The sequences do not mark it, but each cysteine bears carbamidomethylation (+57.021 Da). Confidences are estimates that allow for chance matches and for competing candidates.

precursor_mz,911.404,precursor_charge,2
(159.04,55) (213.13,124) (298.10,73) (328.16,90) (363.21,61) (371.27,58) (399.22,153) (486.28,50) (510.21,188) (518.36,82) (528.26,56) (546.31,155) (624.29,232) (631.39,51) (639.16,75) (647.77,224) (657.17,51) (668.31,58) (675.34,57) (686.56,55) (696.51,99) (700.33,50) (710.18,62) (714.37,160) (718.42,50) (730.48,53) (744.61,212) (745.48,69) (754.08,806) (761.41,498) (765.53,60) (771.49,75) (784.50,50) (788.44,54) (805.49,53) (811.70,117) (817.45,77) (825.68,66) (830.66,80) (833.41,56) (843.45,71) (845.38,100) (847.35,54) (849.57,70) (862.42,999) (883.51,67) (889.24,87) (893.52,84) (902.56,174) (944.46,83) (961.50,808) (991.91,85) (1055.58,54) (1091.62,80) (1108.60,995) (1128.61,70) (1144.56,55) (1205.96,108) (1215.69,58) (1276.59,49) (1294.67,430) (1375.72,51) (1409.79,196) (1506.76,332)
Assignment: EADPDWFVTHNFMGR, almost certain, 99%
Modifications: none
Chemical formula: C82H112N22O24S
Neutral mass: 1820.793 Da
Order not shown by the fragments: E1-A2, N11-F12, M13-R15
Annotation: 159.04 imm(W), 298.10 b3-H2O, 363.21 y3, 510.21 b5-H2O or y4, 528.26 b5, 624.29 y5, 647.77 y10(2+) or b11-H2O(2+), 696.51 y11-H2O(2+) or b6-H2O, 714.37 b6, 754.08 y12(2+), 761.41 y6, 811.70 y13(2+), 833.41 a7, 843.45 b7-H2O, 845.38 y7-NH3, 862.42 y7, 902.56 p-H2O(2+), 944.46 y8-NH3, 961.50 y8, 1091.62 y9-NH3, 1108.60 y9, 1276.59 y10-H2O, 1294.67 y10, 1409.79 y11, 1506.76 y12

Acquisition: The sample: run type: fraction series; organism: Candidatus Nanohaloarchaeum antarcticus with Halorubrum lacusprofundi (enrichment co-culture); material: cells (whole cell protein extract); extract: SDS-PAGE gel slice, in-gel trypsin digest; fraction: gel slice 95-175 kDa. Cleavage enzyme: trypsin. For these measurements the instrument was Orbitrap Fusion Lumos. Fragment tolerance: 0.5 m/z.